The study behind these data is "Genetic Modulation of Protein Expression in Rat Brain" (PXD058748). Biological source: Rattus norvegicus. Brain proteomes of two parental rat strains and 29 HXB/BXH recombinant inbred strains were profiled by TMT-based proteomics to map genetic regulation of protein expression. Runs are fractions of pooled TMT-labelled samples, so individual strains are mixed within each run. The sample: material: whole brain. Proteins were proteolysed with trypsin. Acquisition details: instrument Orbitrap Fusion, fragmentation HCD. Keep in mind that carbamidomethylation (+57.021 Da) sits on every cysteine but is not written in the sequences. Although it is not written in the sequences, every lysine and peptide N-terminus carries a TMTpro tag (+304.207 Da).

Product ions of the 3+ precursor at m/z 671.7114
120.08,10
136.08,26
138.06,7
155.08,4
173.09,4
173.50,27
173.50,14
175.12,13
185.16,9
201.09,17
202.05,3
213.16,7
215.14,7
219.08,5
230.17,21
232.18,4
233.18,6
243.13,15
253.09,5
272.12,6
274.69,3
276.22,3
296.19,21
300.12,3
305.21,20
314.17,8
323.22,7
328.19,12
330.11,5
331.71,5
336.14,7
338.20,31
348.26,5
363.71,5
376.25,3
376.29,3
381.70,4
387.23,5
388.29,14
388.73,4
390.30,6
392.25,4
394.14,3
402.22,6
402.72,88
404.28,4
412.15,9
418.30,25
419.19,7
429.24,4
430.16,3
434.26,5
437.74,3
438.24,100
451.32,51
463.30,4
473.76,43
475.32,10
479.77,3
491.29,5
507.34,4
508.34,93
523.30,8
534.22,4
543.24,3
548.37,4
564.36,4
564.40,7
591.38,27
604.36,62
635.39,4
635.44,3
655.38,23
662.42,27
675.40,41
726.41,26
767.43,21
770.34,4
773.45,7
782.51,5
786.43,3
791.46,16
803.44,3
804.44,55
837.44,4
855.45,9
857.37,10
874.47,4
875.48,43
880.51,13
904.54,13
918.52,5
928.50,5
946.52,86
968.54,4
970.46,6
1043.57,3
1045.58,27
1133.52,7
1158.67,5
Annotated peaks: y1 at 451.32, y2 at 508.34, y3 at 655.38, y3^2 at 328.19, y4 at 726.41, y4^2 at 363.71, y5 at 855.45, y6 at 968.54, b1 at 418.30, b2 at 475.32, b3 at 604.36, b4 at 675.40, b5 at 804.44, b6 at 875.48, b7 at 946.52, b8 at 1045.58, b9 at 1158.67, y3-CH4SO at 591.38, y3-CH4SO^2 at 296.19, y4-CH4SO at 662.42, y4-CH4SO^2 at 331.71, y5-CH4SO at 791.46, y5-H2O at 837.44, y6-CH4SO at 904.54, b5-H2O at 786.43, b7-H2O at 928.50, a1 at 390.30, a7 at 918.52, EA-CO internal at 173.09, VI-CO internal at 185.16, EA internal at 201.09, VI internal at 213.16, IE-CO internal at 215.14, AM[Oxidation] internal at 219.08, IE internal at 243.13, AEA internal at 272.12, IEA internal at 314.17, whole tag at 305.21
Candidate: IGEAEAAVIEAM[Oxidation]GK
Conf.: 0.99
PTMs: oxidation on M12
Calculated mass: 2012.1109 Da
Intensity explained: 55%
Backbone bonds with an ion: 13 of 13
Protein: Flotillin-2 (Flot2, Q9Z2S9)
Protein positions: 322-335
Species: Rattus norvegicus
Residues the ladder does not order: none